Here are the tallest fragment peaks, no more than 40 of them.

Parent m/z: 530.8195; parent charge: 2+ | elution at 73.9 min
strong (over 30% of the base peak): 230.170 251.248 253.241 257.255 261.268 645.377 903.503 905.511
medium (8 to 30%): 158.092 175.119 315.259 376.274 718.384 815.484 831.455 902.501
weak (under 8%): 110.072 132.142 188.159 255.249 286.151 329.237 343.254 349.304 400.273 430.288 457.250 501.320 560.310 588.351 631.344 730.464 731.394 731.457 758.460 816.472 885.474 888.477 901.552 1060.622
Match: [+229.1629]-ISASGLGAR (confidence 0.99)
Modifications: a TMT 6/10/11-plex tag on the N-terminus | Molecular formula: C42[13C]4H82N13[15N]O14 | Error: +0.5 ppm | Protein: protein-tyrosine-phosphatase (MGAL_10B073962, A0A8B6CTK1) | Protein's organism: Mytilus galloprovincialis
Matched peaks: 158.092 [y1-NH3] | 175.119 [y1] | 230.170 [whole tag] | 286.151 [y3-NH3] | 315.259 [a1] | 343.254 [b1] | 430.288 [b2] | 501.320 [b3] | 560.310 [y6] | 588.351 [b4] | 631.344 [y7] | 645.377 [b5] | 718.384 [y8] | 730.464 [a6] | 758.460 [b6] | 815.484 [b7]

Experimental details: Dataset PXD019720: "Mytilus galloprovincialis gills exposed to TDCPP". The specimen is from Mytilus galloprovincialis. Sample details: run type: fraction series; material: gills; mixed conditions: control, solvent control (acetone) and TDCPP 10 µg/L at 7 and 28 days; extract: high pH reversed-phase peptide fraction; fraction: fraction 6. Proteolysis was carried out with trypsin. Which instrument? LTQ Orbitrap Elite.